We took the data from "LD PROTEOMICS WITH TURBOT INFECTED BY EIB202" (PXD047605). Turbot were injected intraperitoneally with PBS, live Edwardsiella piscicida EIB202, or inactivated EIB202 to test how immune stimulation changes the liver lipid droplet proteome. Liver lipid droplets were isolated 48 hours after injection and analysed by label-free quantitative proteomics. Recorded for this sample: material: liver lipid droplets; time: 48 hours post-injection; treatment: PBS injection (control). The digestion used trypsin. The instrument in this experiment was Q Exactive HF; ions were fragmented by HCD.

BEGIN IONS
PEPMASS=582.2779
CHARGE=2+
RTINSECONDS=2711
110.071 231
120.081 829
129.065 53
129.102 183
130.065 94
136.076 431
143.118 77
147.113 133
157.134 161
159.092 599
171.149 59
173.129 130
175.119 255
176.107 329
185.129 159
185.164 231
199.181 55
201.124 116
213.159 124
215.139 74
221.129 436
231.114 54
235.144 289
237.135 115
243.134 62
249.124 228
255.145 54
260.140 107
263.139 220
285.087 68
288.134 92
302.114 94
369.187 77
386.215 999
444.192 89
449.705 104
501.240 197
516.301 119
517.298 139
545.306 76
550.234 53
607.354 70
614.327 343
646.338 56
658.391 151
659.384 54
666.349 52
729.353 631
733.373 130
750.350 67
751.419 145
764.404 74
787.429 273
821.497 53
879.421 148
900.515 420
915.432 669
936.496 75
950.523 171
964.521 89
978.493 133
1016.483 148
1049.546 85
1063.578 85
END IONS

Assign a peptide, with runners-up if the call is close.
FTWDLDPNR [0.99]

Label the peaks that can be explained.
120.08 [imm(F)], 159.09 [imm(W)], 175.12 [y(1)], 221.13 [a(2)], 231.11 [b(2)-H2O], 249.12 [b(2)], 260.14 [int(TW-CO)], 288.13 [int(TW)], 302.11 [int(WD)], 369.19 [y(3)-NH3], 386.22 [y(3)], 449.71 [y(7)-NH3 2+], 501.24 [y(4)], 550.23 [b(4)], 614.33 [y(5)], 729.35 [y(6)], 915.43 [y(7)], 1016.48 [y(8)]

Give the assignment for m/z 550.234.
At m/z 550.234: b(4), corresponding to the first 4 residues (FTWD), charge 1+.